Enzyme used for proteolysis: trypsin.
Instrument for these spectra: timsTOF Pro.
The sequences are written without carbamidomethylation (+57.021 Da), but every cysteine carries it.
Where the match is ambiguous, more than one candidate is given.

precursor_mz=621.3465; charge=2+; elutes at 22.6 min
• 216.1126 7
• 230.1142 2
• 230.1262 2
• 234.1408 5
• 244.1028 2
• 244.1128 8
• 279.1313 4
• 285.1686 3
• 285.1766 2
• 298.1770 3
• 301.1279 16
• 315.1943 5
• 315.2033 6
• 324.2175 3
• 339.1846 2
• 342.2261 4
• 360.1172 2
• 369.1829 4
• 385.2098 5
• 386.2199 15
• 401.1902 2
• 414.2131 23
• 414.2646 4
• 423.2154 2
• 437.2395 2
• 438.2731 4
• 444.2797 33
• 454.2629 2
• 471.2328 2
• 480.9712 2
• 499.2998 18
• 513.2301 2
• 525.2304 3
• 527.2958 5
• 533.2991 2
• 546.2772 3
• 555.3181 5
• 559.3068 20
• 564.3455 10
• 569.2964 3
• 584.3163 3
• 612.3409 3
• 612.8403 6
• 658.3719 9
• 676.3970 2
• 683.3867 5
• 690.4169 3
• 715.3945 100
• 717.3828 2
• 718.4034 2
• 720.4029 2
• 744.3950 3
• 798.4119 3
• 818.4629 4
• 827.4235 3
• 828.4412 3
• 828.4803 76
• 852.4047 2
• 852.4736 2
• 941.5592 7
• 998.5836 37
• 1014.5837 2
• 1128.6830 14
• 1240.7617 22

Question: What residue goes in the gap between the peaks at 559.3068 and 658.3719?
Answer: Here the gap is 99.0651, a match for valine (V) with its residue mass of 99.0684.

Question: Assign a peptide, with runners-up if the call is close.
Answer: GWGILGVDPISK
How sure: 99%
Other candidates: none

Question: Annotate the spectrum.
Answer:
a_2	216.11
y_2	234.14
int(PIS)	298.18
b_3	301.13
a_4	386.22
b_4	414.21
y_4	444.28
a_5	499.30
b_5	527.30
y_5	559.31
b_6	584.32
precursor-H2O++	612.34
y_6	658.37
b_7	683.39
y_7	715.39
b_8	798.41
y_8	828.48
y_9	941.56
y_10	998.58